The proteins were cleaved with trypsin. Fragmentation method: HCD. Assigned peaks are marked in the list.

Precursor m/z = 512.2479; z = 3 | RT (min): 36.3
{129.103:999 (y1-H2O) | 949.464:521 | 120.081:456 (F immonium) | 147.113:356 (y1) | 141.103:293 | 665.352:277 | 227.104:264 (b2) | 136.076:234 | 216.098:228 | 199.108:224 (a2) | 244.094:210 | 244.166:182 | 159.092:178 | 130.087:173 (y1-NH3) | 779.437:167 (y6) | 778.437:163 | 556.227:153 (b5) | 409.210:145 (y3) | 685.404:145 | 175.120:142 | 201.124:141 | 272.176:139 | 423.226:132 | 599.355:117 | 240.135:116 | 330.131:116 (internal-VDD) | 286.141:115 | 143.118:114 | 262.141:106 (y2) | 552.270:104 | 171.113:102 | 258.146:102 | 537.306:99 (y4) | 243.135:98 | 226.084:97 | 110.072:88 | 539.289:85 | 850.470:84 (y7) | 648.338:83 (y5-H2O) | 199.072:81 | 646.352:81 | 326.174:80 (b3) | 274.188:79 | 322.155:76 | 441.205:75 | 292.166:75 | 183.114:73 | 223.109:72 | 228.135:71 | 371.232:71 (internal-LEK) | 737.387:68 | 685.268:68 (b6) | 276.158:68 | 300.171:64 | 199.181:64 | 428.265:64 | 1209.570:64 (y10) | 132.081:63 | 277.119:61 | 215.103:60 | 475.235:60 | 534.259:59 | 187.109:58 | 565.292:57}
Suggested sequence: PEVDDEALEKFDK, 99%
Modifications: none | Molecular formula: C67H103N15O26 | Monoisotopic mass: 1533.7199 Da | Precursor error: +1.3 ppm | Explained intensity: 40% | Backbone bonds with an ion: 9 of 12 | From protein: Beta-lactoglobulin (LGB, P02754) | Location: 142-154 | Observed mass: 1533.722 Da | Specificity: one end was not made by the enzyme | Residues whose order the peaks leave open: P1-E2, L8-E9